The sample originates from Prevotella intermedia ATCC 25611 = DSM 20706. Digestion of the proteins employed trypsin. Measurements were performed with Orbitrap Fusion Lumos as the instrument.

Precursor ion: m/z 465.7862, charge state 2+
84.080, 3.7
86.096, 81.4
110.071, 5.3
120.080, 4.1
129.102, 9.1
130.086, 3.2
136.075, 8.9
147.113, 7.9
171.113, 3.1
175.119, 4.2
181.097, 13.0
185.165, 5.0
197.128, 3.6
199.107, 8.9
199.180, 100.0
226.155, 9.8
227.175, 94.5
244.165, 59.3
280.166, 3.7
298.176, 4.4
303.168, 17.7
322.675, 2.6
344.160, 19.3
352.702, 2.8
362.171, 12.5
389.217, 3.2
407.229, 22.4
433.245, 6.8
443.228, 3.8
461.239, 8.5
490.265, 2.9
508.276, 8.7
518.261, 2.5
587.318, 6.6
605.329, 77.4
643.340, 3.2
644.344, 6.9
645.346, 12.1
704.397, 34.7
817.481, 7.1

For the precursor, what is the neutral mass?
Using (m/z − 1.00728) × 2, the mass is 929.558 Da.

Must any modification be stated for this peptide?
No, nothing to report.

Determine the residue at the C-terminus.
Lysine, symbol K.

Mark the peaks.
147.113 = y1 +K; 244.165 = y2 +P; 407.229 = y3 +Y; 508.276 = y4 +T; 605.329 = y5 +P; 303.168 = y5++; 704.397 = y6 +V; 352.702 = y6++; 817.481 = y7 +L; 227.175 = b2 +LL; 129.102 = y1-H2O; 130.086 = y1-NH3; 226.155 = y2-H2O; 389.217 = y3-H2O; 490.265 = y4-H2O; 587.318 = y5-H2O; 199.180 = a2; 171.113 = internal PT-CO; 181.097 = internal PT-H2O; 197.128 = internal VP; 199.107 = internal PT; 280.166 = internal VPT-H2O; 298.176 = internal VPT; 344.160 = internal PTY-H2O; 362.171 = internal PTY; 461.239 = internal VPTY; 84.080 = immonium K-NH3; 86.096 = immonium L/I; 136.075 = immonium Y

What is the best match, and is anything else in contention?
LLVPTYPK
Probability: 99%
Alternatives: nothing close

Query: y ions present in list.
y1, y2, y3, y4, y5, y6 and y7.

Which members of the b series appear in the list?
b2.